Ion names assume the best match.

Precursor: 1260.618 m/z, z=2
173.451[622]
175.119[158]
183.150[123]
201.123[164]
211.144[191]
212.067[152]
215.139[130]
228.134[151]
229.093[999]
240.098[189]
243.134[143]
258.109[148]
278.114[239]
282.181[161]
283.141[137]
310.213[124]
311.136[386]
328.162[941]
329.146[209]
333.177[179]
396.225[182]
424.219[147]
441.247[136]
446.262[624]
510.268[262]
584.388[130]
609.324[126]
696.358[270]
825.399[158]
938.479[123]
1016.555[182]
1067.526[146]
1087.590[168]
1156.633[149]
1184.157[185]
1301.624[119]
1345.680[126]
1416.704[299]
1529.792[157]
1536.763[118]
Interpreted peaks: 333.177 [y3], 446.262 [y4], 609.324 [y5], 696.358 [y6], 825.399 [y7], 938.479 [y8], 1067.526 [y9], 1301.624 [y11], 229.093 [b2], 328.162 [b3], 441.247 [b4], 212.067 [b2-NH3], 311.136 [b3-NH3], 424.219 [b4-NH3], 510.268 [b5-H2O], 201.123 [internal LS], 215.139 [internal TL], 228.134 [internal LN], 243.134 [internal EL], 278.114 [internal NY]
Peptide: NNVLSISYTLNYAELESYLGEK (highly likely)
Explained intensity: 60%; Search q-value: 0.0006; Neutral mass: 2519.221 Da; Residues whose order the peaks leave open: S5-N11, Y12-A13, G20-K22

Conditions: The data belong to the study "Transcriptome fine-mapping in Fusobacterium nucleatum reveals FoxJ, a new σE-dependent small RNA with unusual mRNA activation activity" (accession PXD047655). Sampled organism(s): Fusobacterium nucleatum subsp. nucleatum ATCC 23726. Experimental condition: strain: ATCC 23726; material: cells; genome: NZ_CP028109.1. The proteins underwent trypsin digestion. Mass spectrometer Orbitrap Fusion, fragmentation HCD.